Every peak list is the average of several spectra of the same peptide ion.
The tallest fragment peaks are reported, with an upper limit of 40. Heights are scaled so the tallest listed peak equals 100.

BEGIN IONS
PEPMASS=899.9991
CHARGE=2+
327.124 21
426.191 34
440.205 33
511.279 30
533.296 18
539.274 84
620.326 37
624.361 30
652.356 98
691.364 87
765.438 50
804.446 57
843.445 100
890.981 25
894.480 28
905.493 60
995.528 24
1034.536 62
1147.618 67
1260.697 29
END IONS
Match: LPGGDVILETLASSIASR 0.99
Modified residues: none | Molecular formula: C78H135N21O27 | Share of listed intensity explained: 100% | Order not shown by the fragments: P2-D5, S14-R18
Fragment ions:
843.445  y17++
652.356  b7
691.364  y7
539.274  b6
1147.618  y11
1034.536  y10
905.493  y9
804.446  y8
765.438  b8
620.326  y6
426.191  int. PGGDV
440.205  b5
511.279  a6
624.361  a7
1260.697  y12
894.480  b9
890.981  p-H2O++
995.528  b10
327.124  int. PGGD
533.296  y5

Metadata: Sampled organism(s): Zea mays. Ions fragmented via CID.